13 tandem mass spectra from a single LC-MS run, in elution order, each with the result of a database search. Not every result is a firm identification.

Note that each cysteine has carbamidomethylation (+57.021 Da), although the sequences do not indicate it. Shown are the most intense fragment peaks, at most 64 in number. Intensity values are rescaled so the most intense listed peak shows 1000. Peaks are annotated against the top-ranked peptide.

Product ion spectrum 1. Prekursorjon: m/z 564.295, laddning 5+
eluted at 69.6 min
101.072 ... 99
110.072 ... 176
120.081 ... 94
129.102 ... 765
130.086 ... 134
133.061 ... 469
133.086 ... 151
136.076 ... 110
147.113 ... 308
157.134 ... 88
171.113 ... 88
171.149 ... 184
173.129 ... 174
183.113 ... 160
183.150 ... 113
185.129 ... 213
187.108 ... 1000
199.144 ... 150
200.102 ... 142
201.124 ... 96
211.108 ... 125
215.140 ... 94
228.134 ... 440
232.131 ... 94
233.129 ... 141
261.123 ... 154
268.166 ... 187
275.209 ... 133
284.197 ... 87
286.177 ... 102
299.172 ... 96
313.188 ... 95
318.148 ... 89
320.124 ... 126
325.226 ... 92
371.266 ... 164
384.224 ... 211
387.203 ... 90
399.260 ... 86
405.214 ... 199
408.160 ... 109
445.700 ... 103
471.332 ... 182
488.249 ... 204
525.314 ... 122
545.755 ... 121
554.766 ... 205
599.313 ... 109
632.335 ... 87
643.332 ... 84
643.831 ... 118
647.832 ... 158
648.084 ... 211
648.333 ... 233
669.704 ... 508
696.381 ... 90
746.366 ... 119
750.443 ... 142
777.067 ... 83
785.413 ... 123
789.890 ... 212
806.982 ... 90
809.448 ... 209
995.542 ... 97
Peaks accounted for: {"y1": 147.113, "y2": 275.209, "y4": 471.332, "y13(2+)": 750.443, "y14(2+)": 806.982, "y17(3+)": 669.704, "b2": 228.134, "b4": 488.249, "y1-H2O": 129.102, "y1-NH3": 130.086, "y17-NH3(2+)": 995.542, "b2-NH3": 211.108, "internal-PVK": 325.226, "internal-PYM(+15.99)": 408.160, "imm(H)": 110.072, "imm(Y)": 136.076}
Assignment: INPYM(+15.99)SSPCHIELTLSEKEVPVKK as its M+2 isotope [90%]
PTMs: oxidation on M5
Theoretical neutral mass: 2814.4296 Da
Bond coverage: 8 of 23
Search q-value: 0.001

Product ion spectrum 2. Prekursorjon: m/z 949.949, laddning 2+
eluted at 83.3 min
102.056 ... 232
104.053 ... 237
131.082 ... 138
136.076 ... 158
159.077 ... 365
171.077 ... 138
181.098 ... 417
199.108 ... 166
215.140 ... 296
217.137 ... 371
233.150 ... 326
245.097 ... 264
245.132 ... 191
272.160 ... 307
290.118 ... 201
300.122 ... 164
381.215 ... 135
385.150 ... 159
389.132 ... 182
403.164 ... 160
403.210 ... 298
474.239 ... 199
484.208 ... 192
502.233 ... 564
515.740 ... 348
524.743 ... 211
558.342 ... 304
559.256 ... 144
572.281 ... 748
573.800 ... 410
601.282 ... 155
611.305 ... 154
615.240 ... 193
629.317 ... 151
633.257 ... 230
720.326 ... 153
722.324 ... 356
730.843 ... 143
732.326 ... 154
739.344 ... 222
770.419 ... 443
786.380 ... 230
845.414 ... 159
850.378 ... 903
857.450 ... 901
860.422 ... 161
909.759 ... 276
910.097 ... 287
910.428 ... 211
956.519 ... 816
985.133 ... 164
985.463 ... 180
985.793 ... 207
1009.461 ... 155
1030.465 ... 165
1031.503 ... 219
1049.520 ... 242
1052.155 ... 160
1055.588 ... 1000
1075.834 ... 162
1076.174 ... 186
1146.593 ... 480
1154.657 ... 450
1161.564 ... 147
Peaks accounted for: {"y2": 233.150, "y10": 1049.520, "b2": 245.097, "b4": 403.164, "b5": 502.233, "b6": 559.256, "b7": 722.324, "b8": 850.378, "b11": 1161.564, "y2-H2O": 215.140, "y3-H2O": 272.160, "y7-H2O": 720.326, "y10-H2O": 1031.503, "b2-CH4SO": 181.098, "b4-H2O": 385.150, "b8-CH4SO": 786.380, "b10-H2O": 1030.465, "a5": 474.239, "internal-MGT": 290.118, "internal-PTLSTE": 629.317, "imm(E)": 102.056, "imm(M)": 104.053, "imm(Y)": 136.076}
Assignment: M(+15.99)PSAVGYQPTLSTEMGTL [90%]
PTMs: oxidation on M1
Theoretical neutral mass: 1897.8802 Da
Bond coverage: 8 of 17
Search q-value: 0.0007
Specificity: one end was not made by the enzyme

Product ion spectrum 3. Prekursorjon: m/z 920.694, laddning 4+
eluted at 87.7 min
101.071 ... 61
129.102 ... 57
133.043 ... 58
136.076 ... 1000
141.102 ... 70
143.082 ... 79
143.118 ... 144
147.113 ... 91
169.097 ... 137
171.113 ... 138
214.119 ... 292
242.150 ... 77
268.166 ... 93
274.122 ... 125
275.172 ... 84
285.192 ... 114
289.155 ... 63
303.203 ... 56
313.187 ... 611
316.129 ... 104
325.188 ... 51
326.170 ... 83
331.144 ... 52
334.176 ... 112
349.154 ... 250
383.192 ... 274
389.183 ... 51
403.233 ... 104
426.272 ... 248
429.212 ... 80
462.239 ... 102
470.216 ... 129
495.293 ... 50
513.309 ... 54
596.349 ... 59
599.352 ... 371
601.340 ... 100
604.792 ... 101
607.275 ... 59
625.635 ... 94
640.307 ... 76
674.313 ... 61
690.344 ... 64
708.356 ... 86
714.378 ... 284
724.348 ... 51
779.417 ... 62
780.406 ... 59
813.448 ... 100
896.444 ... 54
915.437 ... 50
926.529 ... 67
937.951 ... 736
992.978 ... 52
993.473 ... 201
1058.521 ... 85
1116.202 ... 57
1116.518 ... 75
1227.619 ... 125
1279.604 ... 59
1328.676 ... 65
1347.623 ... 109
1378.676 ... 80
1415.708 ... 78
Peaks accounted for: {"y1": 147.113, "y3": 303.203, "y12": 1347.623, "y12(2+)": 674.313, "y16(2+)": 937.951, "y16(3+)": 625.635, "y18(2+)": 1058.521, "y30(3+)": 1116.202, "b2": 171.113, "b3": 334.176, "b6": 601.340, "y1-H2O": 129.102, "y3-H2O": 285.192, "y7-H2O": 714.378, "y17-H2O(2+)": 992.978, "y17-NH3(2+)": 993.473, "a2": 143.118, "internal-PAV": 268.166, "internal-DPL": 326.170, "internal-PAVD": 383.192, "internal-M(+15.99)LQ": 389.183, "internal-PW(+31.99)I": 429.212, "imm(Q)": 101.071, "imm(Y)": 136.076}
Assignment: GIYPAVDPLDSTSTM(+15.99)LQPW(+31.99)IVGEEHYETAQGVK [35%] / other [65%]

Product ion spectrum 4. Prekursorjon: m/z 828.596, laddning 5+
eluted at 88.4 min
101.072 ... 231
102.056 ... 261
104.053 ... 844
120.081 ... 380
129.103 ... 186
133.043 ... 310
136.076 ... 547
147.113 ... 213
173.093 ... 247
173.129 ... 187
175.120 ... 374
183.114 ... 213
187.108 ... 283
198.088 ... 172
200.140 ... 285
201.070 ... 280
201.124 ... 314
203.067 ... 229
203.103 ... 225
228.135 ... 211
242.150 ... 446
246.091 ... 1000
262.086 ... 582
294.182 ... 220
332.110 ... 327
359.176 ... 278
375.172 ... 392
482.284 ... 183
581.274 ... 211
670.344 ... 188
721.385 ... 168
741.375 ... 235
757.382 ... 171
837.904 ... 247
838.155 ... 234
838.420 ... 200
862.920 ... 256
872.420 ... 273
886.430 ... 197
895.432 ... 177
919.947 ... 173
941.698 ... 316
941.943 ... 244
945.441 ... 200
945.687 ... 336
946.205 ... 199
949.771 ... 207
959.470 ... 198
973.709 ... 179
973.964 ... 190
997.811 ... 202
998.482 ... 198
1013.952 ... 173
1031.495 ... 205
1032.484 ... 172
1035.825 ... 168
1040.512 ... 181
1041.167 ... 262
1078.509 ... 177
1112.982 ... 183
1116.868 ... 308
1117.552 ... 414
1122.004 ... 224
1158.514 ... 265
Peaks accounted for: {"y1": 175.120, "y4": 482.284, "y6": 670.344, "y7": 741.375, "y9": 998.482, "y10": 1158.514, "b2": 262.086, "b3": 375.172, "y16-H2O(2+)": 862.920, "y18-H2O(2+)": 941.943, "b2-CH4SO": 198.088, "internal-SDE": 332.110, "imm(Q)": 101.072, "imm(E)": 102.056, "imm(M)": 104.053, "imm(C(cam))": 133.043, "imm(Y)": 136.076}
Assignment: M(+15.99)NLSDEVDLEDYVSRPDKISAAEISAICQEAGMHAVR as its M+3 isotope [60%] / other [40%]

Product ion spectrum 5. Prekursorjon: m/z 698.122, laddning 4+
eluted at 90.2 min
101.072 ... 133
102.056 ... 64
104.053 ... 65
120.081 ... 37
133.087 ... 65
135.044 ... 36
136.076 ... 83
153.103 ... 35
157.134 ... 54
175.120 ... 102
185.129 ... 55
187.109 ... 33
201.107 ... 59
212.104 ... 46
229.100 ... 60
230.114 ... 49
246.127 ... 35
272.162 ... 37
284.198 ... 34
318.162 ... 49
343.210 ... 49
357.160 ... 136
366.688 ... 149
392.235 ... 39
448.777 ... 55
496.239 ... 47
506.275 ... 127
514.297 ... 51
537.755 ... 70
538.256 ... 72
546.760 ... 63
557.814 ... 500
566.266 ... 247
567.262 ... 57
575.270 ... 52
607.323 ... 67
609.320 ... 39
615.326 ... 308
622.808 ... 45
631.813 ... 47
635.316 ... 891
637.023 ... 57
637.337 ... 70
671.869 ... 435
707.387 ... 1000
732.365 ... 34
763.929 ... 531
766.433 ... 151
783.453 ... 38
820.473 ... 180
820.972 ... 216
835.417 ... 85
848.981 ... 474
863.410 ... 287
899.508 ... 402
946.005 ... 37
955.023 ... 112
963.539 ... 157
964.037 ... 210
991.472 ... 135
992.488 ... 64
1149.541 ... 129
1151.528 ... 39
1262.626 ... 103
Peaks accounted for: {"y1": 175.120, "y7": 783.453, "y7(2+)": 392.235, "y8(2+)": 448.777, "y9(2+)": 514.297, "y10(2+)": 557.814, "y11(2+)": 615.326, "y12(2+)": 671.869, "y13(2+)": 707.387, "y14(2+)": 763.929, "y15(2+)": 820.473, "y16(2+)": 848.981, "y17(2+)": 899.508, "y18(2+)": 963.539, "b3": 343.210, "b4": 506.275, "b5": 635.316, "b5(2+)": 318.162, "b6": 732.365, "b6(2+)": 366.688, "b7": 863.410, "b8": 991.472, "b8(2+)": 496.239, "b9(2+)": 546.760, "b10": 1149.541, "b10(2+)": 575.270, "b11": 1262.626, "b11(2+)": 631.813, "y7-NH3": 766.433, "y18-NH3(2+)": 955.023, "b9-H2O(2+)": 537.755, "b10-H2O(2+)": 566.266, "b11-H2O(2+)": 622.808, "a5": 607.323, "a7": 835.417, "internal-IA-CO": 157.134, "internal-IA": 185.129, "internal-SV": 187.109, "internal-PM-CO": 201.107, "internal-QT-H2O": 212.104, "internal-PM": 229.100, "internal-QT": 230.114, "internal-TGL": 272.162, "internal-GLI": 284.198, "internal-PMQ": 357.160, "imm(Q)": 101.072, "imm(E)": 102.056, "imm(M)": 104.053, "imm(Y)": 136.076, "b9-H2O(2+)+i": 538.256, "y15(2+)+i": 820.972, "y18(2+)+i": 964.037}
Assignment: RSVYEPMQTGLIAIDSMIPIGRGQR as its M+1 isotope [99%]
PTMs: none
Theoretical neutral mass: 2787.4524 Da
Bond coverage: 17 of 24
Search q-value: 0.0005

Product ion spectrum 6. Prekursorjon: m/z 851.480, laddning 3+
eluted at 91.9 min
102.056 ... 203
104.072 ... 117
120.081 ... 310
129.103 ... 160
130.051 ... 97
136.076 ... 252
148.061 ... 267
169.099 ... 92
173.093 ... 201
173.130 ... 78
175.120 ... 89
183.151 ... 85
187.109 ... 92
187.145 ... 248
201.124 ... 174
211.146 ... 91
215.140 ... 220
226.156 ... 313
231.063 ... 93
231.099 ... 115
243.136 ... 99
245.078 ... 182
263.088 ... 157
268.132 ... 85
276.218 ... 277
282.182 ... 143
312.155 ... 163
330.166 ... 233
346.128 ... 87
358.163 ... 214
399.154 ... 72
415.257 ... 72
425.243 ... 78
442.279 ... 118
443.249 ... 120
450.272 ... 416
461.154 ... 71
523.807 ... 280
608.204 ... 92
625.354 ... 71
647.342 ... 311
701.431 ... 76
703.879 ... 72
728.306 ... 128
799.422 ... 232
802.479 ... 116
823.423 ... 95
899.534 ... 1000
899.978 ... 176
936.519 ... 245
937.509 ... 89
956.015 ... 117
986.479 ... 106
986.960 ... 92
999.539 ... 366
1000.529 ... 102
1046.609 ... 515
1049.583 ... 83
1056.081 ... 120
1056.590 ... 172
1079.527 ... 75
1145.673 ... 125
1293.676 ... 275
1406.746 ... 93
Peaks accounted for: {"y1": 175.120, "y6": 701.431, "y7": 802.479, "y8": 899.534, "y8(2+)": 450.272, "y9": 1046.609, "y9(2+)": 523.807, "y10": 1145.673, "b2": 215.140, "b8": 823.423, "b9": 936.519, "b12": 1293.676, "b12(2+)": 647.342, "b13": 1406.746, "b13(2+)": 703.879, "y4-NH3": 442.279, "a2": 187.145, "internal-TA": 173.093, "internal-TE": 231.099, "internal-LE": 243.136, "internal-ED": 245.078, "internal-LED": 358.163, "internal-TEIV": 443.249, "imm(E)": 102.056, "imm(F)": 120.081}
Assignment: TLTAVHEAILEDLVFPTEIVGKR as its M+1 isotope [99%]
PTMs: none
Theoretical neutral mass: 2550.4057 Da
Bond coverage: 10 of 22
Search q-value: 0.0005

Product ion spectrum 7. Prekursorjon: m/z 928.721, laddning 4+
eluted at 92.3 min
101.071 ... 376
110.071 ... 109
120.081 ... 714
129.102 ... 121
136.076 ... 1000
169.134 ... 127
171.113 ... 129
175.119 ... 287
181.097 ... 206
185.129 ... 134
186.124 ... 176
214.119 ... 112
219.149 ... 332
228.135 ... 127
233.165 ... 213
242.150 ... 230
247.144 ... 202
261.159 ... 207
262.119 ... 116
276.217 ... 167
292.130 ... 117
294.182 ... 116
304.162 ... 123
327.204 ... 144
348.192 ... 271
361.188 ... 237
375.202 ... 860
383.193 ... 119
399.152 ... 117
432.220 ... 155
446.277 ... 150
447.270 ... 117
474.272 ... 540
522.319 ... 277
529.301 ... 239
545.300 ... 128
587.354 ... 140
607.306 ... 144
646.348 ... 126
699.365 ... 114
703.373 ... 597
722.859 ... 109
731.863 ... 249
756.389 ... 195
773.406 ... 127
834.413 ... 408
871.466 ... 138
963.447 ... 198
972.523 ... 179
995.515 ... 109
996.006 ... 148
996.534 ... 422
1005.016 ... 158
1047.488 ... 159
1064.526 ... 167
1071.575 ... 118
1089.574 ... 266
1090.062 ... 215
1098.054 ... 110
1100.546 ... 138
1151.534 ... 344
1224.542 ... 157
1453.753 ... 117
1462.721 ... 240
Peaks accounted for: {"y1": 175.119, "y2": 304.162, "y3": 432.220, "y4": 545.300, "y5": 646.348, "y6": 703.373, "y7": 834.413, "y8": 963.447, "y10": 1151.534, "y13": 1462.721, "y13(2+)": 731.863, "b2": 247.144, "b3": 375.202, "y13-H2O(2+)": 722.859, "a2": 219.149, "internal-LG": 171.113, "internal-AL": 185.129, "internal-VQ": 228.135, "internal-LQ": 242.150, "internal-YQ": 292.130, "imm(Q)": 101.071, "imm(F)": 120.081, "imm(Y)": 136.076}
Assignment: FVQAGSEVSALLGRMPSAVGYQPTLSTEMGTLQER as its M+1 isotope [90%]
PTMs: none
Theoretical neutral mass: 3709.8444 Da
Bond coverage: 12 of 34
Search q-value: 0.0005

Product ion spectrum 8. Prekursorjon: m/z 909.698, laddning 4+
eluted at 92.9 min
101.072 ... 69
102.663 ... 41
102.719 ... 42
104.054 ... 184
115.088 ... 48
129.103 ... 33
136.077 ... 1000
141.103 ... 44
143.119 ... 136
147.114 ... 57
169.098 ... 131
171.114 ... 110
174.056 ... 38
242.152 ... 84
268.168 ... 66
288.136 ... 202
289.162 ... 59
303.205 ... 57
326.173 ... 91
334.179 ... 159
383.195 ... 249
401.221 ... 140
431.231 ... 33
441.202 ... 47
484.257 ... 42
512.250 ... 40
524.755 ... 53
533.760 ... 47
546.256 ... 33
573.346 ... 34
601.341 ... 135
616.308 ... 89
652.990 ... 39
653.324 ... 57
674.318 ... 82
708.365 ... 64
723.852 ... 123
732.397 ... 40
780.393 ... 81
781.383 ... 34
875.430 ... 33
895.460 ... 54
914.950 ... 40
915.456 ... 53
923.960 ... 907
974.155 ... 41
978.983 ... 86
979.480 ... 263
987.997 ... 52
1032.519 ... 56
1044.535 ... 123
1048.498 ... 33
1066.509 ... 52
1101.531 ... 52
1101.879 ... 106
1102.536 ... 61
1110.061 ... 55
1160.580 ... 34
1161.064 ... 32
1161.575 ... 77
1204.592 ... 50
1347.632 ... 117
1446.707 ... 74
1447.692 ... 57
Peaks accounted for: {"y1": 147.114, "y3": 303.205, "y7": 732.397, "y8": 895.460, "y9": 1032.519, "y10": 1161.575, "y12": 1347.632, "y12(2+)": 674.318, "y13": 1446.707, "y13(2+)": 723.852, "y14(2+)": 780.393, "y15(2+)": 875.430, "y16(2+)": 923.960, "y16(3+)": 616.308, "y17(2+)": 987.997, "y18(2+)": 1044.535, "y19(2+)": 1110.061, "y20(2+)": 1160.580, "y26(3+)": 974.155, "y30(3+)": 1101.531, "b2": 171.114, "b3": 334.179, "b4": 431.231, "b6": 601.341, "y1-H2O": 129.103, "y16-H2O(2+)": 914.950, "y16-NH3(2+)": 915.456, "y17-H2O(2+)": 978.983, "y17-NH3(2+)": 979.480, "b5-H2O": 484.257, "a2": 143.119, "a6": 573.346, "internal-PA-CO": 141.103, "internal-PA": 169.098, "internal-LQ": 242.152, "internal-PAV": 268.168, "internal-PW(+3.99)": 288.136, "internal-DPL": 326.173, "internal-PAVD": 383.195, "internal-PW(+3.99)I": 401.221, "internal-DPLD": 441.202, "imm(Q)": 101.072, "imm(M)": 104.054, "imm(Y)": 136.077}
Assignment: GIYPAVDPLDSTSTMLQPW(+3.99)IVGEEHYETAQGVK [90%]
PTMs: oxidation to kynurenine on W19
Theoretical neutral mass: 3634.7501 Da
Bond coverage: 20 of 32

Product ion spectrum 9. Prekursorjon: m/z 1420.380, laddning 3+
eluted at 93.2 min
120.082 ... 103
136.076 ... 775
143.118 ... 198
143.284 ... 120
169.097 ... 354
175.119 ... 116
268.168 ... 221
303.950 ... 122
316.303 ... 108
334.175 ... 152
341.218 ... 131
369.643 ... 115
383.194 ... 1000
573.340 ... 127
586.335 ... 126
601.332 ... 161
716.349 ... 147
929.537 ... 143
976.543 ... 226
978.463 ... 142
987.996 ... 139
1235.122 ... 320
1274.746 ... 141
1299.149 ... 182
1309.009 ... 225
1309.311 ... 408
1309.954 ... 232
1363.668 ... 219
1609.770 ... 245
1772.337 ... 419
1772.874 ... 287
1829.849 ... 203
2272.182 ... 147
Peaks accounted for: {"y1": 175.119, "y8": 929.537, "y21(2+)": 1235.122, "y22(2+)": 1299.149, "b3": 334.175, "b6": 601.332, "b7": 716.349, "y17-H2O(2+)": 978.463, "a2": 143.118, "a6": 573.340, "internal-PAVD": 383.194, "imm(Y)": 136.076}
Assignment: GIYPAVDPLDSTSTMLQPWIVGEEHYETAQGVKQTLQR as its M+1 isotope [55%] / other [45%]

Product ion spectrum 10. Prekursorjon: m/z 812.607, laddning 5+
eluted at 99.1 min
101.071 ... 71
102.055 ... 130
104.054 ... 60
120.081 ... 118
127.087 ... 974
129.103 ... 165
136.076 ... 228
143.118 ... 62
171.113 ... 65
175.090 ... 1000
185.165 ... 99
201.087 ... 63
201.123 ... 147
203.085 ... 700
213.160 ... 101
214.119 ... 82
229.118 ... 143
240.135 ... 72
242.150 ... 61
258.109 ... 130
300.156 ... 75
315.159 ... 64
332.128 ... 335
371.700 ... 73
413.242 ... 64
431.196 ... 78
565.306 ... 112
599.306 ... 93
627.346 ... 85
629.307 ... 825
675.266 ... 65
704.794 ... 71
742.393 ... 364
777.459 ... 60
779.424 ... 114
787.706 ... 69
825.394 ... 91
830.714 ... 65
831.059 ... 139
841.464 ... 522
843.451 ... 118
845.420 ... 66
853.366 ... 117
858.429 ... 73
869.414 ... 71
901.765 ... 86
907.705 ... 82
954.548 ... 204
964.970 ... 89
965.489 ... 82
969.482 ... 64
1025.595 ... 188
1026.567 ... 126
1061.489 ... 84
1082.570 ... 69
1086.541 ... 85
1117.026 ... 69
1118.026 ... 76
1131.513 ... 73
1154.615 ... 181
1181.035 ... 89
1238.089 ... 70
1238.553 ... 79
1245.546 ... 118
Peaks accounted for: {"y5": 629.307, "y5(2+)": 315.159, "y6": 742.393, "y6(2+)": 371.700, "y7": 841.464, "y8": 954.548, "y9": 1025.595, "y10": 1154.615, "y11(2+)": 627.346, "b2": 203.085, "b3": 332.128, "b4": 431.196, "b6": 675.266, "b11": 1245.546, "b12(2+)": 704.794, "y1-H2O": 129.103, "y5-CH4SO": 565.306, "y7-CH4SO": 777.459, "b15-H2O(2+)": 853.366, "a2": 175.090, "internal-IG-CO": 143.118, "internal-IG": 171.113, "internal-LV-CO": 185.165, "internal-EA": 201.087, "internal-EV-CO": 201.123, "internal-LV": 213.160, "internal-EV": 229.118, "internal-QI": 242.150, "internal-QE": 258.109, "internal-VEA": 300.156, "internal-LVEA": 413.242, "imm(Q)": 101.071, "imm(E)": 102.055, "imm(M)": 104.054, "imm(Y)": 136.076}
Assignment: AMEVDEKPTEDYSDIGGLDKQIQELVEAIVLPM(+15.99)THK as its M+1 isotope [90%]
PTMs: oxidation on M33
Theoretical neutral mass: 4056.9912 Da
Bond coverage: 13 of 35
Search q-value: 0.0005

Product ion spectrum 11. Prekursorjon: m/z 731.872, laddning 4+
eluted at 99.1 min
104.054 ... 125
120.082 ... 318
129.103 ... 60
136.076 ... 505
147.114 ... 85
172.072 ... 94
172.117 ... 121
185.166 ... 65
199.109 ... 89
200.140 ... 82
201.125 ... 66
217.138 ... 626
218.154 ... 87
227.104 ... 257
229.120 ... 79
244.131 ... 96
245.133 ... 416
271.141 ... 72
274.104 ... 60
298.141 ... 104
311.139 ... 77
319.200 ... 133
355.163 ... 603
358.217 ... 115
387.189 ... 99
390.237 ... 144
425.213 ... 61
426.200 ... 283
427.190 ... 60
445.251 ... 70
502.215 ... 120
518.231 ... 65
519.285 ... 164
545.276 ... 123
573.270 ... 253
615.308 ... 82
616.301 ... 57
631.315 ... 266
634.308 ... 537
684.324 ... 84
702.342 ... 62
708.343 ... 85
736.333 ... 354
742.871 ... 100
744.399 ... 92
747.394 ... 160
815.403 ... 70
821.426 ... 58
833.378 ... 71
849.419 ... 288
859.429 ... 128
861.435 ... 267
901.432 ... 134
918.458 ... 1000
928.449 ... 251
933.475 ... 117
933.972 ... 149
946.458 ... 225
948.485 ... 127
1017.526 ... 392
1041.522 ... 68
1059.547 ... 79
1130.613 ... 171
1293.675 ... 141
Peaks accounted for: {"y1": 147.114, "y2": 218.154, "y3": 319.200, "y4": 390.237, "y5": 519.285, "y6": 634.308, "y7": 747.394, "y8": 861.435, "y9": 918.458, "y10": 1017.526, "y11": 1130.613, "y12": 1293.675, "y17(2+)": 933.475, "b2": 245.133, "b3": 358.217, "b4": 445.251, "b6": 631.315, "b7": 744.399, "b8": 859.429, "b9": 946.458, "b10": 1059.547, "y1-H2O": 129.103, "y2-H2O": 200.140, "y2-NH3": 201.125, "y6-H2O": 616.301, "y9-NH3": 901.432, "b9-H2O": 928.449, "a2": 217.138, "internal-GN": 172.072, "internal-PE-CO": 199.109, "internal-PE": 227.104, "internal-LD": 229.120, "internal-ATA": 244.131, "internal-VGN": 271.141, "internal-SGE": 274.104, "internal-FY": 311.139, "internal-PEQ": 355.163, "internal-LSGE": 387.189, "internal-PEQA": 426.200, "internal-PEQAF": 573.270, "internal-PEQAFY": 736.333, "imm(M)": 104.054, "imm(F)": 120.082, "imm(Y)": 136.076, "y17(2+)+i": 933.972}
Assignment: MILSGELDSLPEQAFYLVGNIDEATAK [99%]
PTMs: none
Theoretical neutral mass: 2923.4525 Da
Bond coverage: 20 of 26
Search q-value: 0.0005
Specificity: one end was not made by the enzyme

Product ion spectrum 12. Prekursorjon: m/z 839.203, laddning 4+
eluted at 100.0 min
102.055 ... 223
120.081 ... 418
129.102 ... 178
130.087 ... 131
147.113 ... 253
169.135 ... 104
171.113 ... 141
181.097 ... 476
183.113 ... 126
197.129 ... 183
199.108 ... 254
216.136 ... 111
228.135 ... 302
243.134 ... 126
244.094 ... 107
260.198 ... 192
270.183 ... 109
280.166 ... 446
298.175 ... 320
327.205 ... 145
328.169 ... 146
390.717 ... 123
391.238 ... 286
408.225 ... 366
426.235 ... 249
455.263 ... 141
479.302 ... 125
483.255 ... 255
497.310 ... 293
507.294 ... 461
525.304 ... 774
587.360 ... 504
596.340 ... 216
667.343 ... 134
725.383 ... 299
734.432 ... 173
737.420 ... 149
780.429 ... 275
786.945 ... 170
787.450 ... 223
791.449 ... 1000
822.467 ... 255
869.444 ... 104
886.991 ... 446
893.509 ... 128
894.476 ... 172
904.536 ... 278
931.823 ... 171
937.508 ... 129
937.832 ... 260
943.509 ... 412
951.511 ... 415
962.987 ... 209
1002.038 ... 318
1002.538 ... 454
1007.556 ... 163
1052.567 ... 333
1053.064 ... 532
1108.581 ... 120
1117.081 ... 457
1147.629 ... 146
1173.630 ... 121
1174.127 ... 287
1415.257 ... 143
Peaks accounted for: {"y1": 147.113, "y2": 260.198, "y3": 391.238, "y5": 587.360, "y6": 734.432, "y7": 791.449, "y8": 904.536, "y10": 1147.629, "y13(2+)": 737.420, "y14(2+)": 786.945, "y15(2+)": 822.467, "y16(2+)": 886.991, "y17(2+)": 951.511, "y18(2+)": 1002.038, "y19(2+)": 1052.567, "y20(2+)": 1117.081, "y21(2+)": 1173.630, "y27(3+)": 943.509, "b3": 228.135, "b5": 426.235, "b6": 525.304, "b11": 894.476, "b12": 1007.556, "y1-H2O": 129.102, "y1-NH3": 130.087, "y20-NH3(2+)": 1108.581, "b5-H2O": 408.225, "b6-H2O": 507.294, "a6": 497.310, "internal-VP-CO": 169.135, "internal-GL": 171.113, "internal-PT-H2O": 181.097, "internal-VP": 197.129, "internal-PT": 199.108, "internal-IE": 243.134, "internal-NE": 244.094, "internal-VPT-H2O": 280.166, "internal-VPT": 298.175, "internal-PVM": 328.169, "internal-PGSAGL": 483.255, "imm(E)": 102.055, "imm(F)": 120.081, "y14(2+)+i": 787.450, "y18(2+)+i": 1002.538, "y19(2+)+i": 1053.064, "y21(2+)+i": 1174.127}
Assignment: AGVPTVPGSAGLIETTEEAVRVANEIGFPVMIK as its M+1 isotope [99%]
PTMs: none
Theoretical neutral mass: 3351.7748 Da
Bond coverage: 21 of 32
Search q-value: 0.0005

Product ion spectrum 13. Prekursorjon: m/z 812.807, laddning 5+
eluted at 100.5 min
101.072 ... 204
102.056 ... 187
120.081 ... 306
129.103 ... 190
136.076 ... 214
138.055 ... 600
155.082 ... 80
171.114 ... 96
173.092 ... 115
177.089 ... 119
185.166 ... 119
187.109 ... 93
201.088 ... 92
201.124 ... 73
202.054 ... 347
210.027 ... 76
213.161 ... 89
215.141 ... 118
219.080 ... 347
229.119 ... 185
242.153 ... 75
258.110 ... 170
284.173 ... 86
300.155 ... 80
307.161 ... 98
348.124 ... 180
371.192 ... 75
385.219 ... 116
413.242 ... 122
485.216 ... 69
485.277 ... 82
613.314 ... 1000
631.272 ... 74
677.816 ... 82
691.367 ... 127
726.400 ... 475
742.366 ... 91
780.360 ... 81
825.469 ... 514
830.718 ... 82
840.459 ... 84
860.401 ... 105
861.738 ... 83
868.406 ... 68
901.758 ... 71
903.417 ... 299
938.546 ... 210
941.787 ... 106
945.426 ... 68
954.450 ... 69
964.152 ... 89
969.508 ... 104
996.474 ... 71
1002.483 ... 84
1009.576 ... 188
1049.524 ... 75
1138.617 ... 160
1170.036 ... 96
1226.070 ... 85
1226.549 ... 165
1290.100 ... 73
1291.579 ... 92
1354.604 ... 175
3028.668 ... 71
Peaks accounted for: {"y2": 284.173, "y3": 385.219, "y5": 613.314, "y5(2+)": 307.161, "y6": 726.400, "y7": 825.469, "y7(2+)": 413.242, "y8": 938.546, "b2": 219.080, "b3": 348.124, "b11(2+)": 631.272, "b22(2+)": 1226.070, "b23(2+)": 1290.100, "b23(3+)": 860.401, "b24(3+)": 903.417, "y1-H2O": 129.103, "b2-CH4SO": 155.082, "internal-IG": 171.114, "internal-EA-CO": 173.092, "internal-LV-CO": 185.166, "internal-EA": 201.088, "internal-EV-CO": 201.124, "internal-LV": 213.161, "internal-EV": 229.119, "internal-QI": 242.153, "internal-QE": 258.110, "internal-VEA": 300.155, "internal-IQE": 371.192, "internal-LDKQ": 485.277, "imm(Q)": 101.072, "imm(E)": 102.056, "imm(Y)": 136.076}
Assignment: AM(+15.99)EVDEKPTEDYSDIGGLDKQIQELVEAIVLPMTHK as its M+2 isotope [90%]
PTMs: oxidation on M2
Theoretical neutral mass: 4056.9912 Da
Bond coverage: 12 of 35
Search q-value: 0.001

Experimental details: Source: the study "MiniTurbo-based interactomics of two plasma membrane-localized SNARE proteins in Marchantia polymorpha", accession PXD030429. The sample is from Marchantia polymorpha. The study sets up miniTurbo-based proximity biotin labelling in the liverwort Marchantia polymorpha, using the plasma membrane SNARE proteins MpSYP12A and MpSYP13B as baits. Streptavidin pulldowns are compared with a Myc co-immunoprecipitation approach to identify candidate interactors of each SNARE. Streptavidin or Myc-Trap pulldown, on-bead trypsin digestion, stage-tip desalting; nanoLC C18 (EASY-nLC) coupled to Q Exactive (Plus), DDA Top10/Top15 HCD. Proteolysis: trypsin. Tandem mass spectra were obtained on Q Exactive by means of HCD fragmentation.